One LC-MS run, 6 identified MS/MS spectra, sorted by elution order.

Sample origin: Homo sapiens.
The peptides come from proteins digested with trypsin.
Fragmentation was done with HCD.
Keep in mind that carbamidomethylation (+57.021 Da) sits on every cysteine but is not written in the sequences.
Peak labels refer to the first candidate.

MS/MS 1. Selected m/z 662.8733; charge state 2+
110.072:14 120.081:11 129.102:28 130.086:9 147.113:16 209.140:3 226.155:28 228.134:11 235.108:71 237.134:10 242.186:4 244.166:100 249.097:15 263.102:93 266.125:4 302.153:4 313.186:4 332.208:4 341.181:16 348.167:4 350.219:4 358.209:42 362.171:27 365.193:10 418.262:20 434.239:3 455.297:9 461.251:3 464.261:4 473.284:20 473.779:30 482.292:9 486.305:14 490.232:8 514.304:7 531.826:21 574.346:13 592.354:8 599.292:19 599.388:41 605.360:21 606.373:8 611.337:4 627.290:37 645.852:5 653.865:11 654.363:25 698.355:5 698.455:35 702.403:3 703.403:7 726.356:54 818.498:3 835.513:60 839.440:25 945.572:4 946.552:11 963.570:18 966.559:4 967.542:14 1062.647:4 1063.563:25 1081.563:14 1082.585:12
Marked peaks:
110.072: Imm-H
120.081: Imm-F
129.102: y1-H2O
130.086: y1-NH3
147.113: y1
209.140: internal HV-CO
226.155: y2-H2O
228.134: internal VQ
235.108: a2
237.134: internal HV
242.186: internal LK
244.166: y2
263.102: b2
266.125: internal QH
341.181: y3-NH3
350.219: internal HVL
358.209: y3
362.171: b3
365.193: internal VQH
418.262: y7^2
455.297: internal VLKN
464.261: internal VQHV
473.779: y8-NH3^2
482.292: y8^2
486.305: y4
490.232: b4
531.826: y9^2
599.292: a5
599.388: y5
605.360: y10^2
627.290: b5
653.865: parent-H2O^2
654.363: parent-NH3^2
698.455: y6
726.356: b6
818.498: y7-NH3
835.513: y7
839.440: b7
946.552: y8-NH3
963.570: y8
967.542: b8
1062.647: y9
1063.563: b9-H2O
Ranked matches: {"DFVQHVLKNPK": 0.99}
Mods: none; Theoretical neutral mass: 1323.7299 Da; From protein: Beta-1,3-galactosyl-O-glycosyl-glycoprotein beta-1,6-N-acetylglucosaminyltransferase 3 (GCNT3, O95395); Residues the ladder does not order: none

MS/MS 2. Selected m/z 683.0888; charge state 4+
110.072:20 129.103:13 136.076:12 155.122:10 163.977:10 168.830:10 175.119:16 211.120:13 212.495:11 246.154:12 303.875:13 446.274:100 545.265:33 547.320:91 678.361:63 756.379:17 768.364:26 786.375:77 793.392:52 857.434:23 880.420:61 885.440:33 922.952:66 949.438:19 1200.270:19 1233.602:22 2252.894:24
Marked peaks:
110.072: Imm-H
136.076: Imm-Y
175.119: y1
211.120: b2-NH3
246.154: y2
446.274: y4
545.265: b4
547.320: y5
678.361: y6
768.364: b7-H2O
786.375: b7
793.392: y7
880.420: y8
885.440: b8
922.952: y16^2
1233.602: b11
Ranked matches: {"ARWMPGSVPNHPKYDISDMTSIAR": 0.90}
Mods: none; Theoretical neutral mass: 2728.3214 Da; From protein: Beta-1,3-galactosyl-O-glycosyl-glycoprotein beta-1,6-N-acetylglucosaminyltransferase 3 (GCNT3, O95395); Residues the ladder does not order: A1-M4, P5-S7, P9-H11, P12-I16, S21-I22

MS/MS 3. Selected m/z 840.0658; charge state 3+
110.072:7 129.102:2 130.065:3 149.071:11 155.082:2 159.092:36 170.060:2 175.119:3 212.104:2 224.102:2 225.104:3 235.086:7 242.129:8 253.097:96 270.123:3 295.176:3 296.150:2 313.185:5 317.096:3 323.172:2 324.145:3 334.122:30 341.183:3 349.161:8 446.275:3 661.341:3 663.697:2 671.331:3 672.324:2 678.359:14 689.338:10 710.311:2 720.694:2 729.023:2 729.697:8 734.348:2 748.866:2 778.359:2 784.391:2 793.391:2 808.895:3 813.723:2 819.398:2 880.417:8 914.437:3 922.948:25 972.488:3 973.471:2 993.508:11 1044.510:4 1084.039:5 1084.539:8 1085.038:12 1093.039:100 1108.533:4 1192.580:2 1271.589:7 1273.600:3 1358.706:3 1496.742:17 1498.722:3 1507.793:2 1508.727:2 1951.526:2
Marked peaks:
110.072: Imm-H
155.082: internal PG
159.092: Imm-W
175.119: y1
212.104: internal PN
270.123: b2-CH4SO
334.122: b2
341.183: internal PGSV
349.161: internal PNH
446.275: y4
661.341: y6-NH3
678.359: y6
729.023: y20^3
748.866: y13^2
793.391: y7
808.895: y14-NH3^2
880.417: y8
914.437: y16-NH3^2
922.948: y16^2
972.488: y17^2
993.508: y9
1044.510: y19^2
1084.039: y20-H2O^2
1084.539: y20-NH3^2
1085.038: y20-NH3^2 iso1
1093.039: y20^2
1108.533: y10
1271.589: y11
1496.742: y13
Ranked matches: {"WM[+15.9949]PGSVPNHPKYDISDMTSIAR": 0.99}
Mods: oxidation on M2; Theoretical neutral mass: 2517.1781 Da; From protein: Beta-1,3-galactosyl-O-glycosyl-glycoprotein beta-1,6-N-acetylglucosaminyltransferase 3 (GCNT3, O95395); Residues the ladder does not order: W1-M2, G4-S5, P7-H9, P10-K11, M17-T18, S19-A21

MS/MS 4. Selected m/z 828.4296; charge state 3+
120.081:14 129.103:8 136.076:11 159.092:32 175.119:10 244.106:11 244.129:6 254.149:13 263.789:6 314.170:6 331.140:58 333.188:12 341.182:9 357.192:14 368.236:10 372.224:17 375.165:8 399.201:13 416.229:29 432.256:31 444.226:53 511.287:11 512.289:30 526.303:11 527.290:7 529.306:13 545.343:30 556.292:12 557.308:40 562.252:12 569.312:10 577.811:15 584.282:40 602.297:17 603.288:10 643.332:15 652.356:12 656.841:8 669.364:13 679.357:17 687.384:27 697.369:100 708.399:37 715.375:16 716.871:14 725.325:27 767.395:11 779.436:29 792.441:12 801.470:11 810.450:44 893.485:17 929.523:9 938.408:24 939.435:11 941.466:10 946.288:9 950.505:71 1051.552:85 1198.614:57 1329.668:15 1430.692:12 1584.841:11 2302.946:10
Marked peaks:
120.081: Imm-F
129.103: b2^2
136.076: Imm-Y
175.119: y1
333.188: y3
341.182: internal KDP
372.224: b3
375.165: internal PYN
432.256: y4
527.290: b9^2
545.343: y5
577.811: b10^2
643.332: b11^2
708.399: y6
716.871: b12^2
767.395: b13^2
779.436: y7
893.485: y8
950.505: y9
1051.552: y10
1198.614: y11
1329.668: y12
1430.692: y13
Ranked matches: {"KKDPPPYNLTMFTGNAYIVASR": 0.99}
Mods: none; Theoretical neutral mass: 2482.2679 Da; From protein: Beta-1,3-galactosyl-O-glycosyl-glycoprotein beta-1,6-N-acetylglucosaminyltransferase 3 (GCNT3, O95395); Residues the ladder does not order: P4-L9, A20-S21

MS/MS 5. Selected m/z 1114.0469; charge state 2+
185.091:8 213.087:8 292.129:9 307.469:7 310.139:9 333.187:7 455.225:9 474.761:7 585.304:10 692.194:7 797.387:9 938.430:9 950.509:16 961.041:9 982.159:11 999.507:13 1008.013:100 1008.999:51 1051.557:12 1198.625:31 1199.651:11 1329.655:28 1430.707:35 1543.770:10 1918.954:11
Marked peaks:
185.091: a2
213.087: b2
292.129: b3-H2O
310.139: b3
333.187: y3
585.304: internal PPYNL
797.387: b7
950.509: y9
999.507: y18-NH3^2
1008.013: y18^2
1051.557: y10
1198.625: y11
1329.655: y12
1430.707: y13
1543.770: y14
Ranked matches: {"DPPPYNLTMFTGNAYIVASR": 0.90}
Mods: none; Theoretical neutral mass: 2226.0779 Da; From protein: Beta-1,3-galactosyl-O-glycosyl-glycoprotein beta-1,6-N-acetylglucosaminyltransferase 3 (GCNT3, O95395); Residues the ladder does not order: D1-P2, P4-N6, G12-V17, A18-R20

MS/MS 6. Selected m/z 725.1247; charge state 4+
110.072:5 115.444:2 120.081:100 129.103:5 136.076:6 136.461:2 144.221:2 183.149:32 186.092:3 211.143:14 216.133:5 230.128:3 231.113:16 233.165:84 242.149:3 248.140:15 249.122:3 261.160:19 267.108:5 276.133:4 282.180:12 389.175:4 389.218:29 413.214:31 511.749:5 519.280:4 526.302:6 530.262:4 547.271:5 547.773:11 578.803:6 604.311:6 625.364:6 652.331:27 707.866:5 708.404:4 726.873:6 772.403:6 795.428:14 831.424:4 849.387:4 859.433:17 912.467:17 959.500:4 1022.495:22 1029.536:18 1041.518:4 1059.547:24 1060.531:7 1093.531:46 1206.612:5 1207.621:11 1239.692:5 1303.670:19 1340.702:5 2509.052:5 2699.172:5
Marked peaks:
110.072: Imm-H
120.081: Imm-F
129.103: y1-H2O
136.076: Imm-Y
183.149: internal PL-CO
211.143: internal PL
216.133: internal SK
233.165: a2
242.149: internal IQ
248.140: internal QF-CO
261.160: b2
267.108: internal HE
276.133: internal QF
282.180: internal PIA
389.218: b3
413.214: y3
511.749: y8^2
526.302: y4
547.271: y9^2
625.364: y5
652.331: y11^2
708.404: y6-CH4SO
772.403: y6
831.424: y14-NH3^2
859.433: y7
1022.495: y8
1029.536: y9-CH4SO
1093.531: y9
1206.612: y10
1303.670: y11
Ranked matches: {"FIQFPLSKEEVEFPIAYSM[+15.9949]VIHEK": 0.90}
Mods: oxidation on M19; Theoretical neutral mass: 2896.4721 Da; From protein: Beta-1,3-galactosyl-O-glycosyl-glycoprotein beta-1,6-N-acetylglucosaminyltransferase 3 (GCNT3, O95395); Residues the ladder does not order: F1-I2, F4-F13, H22-K24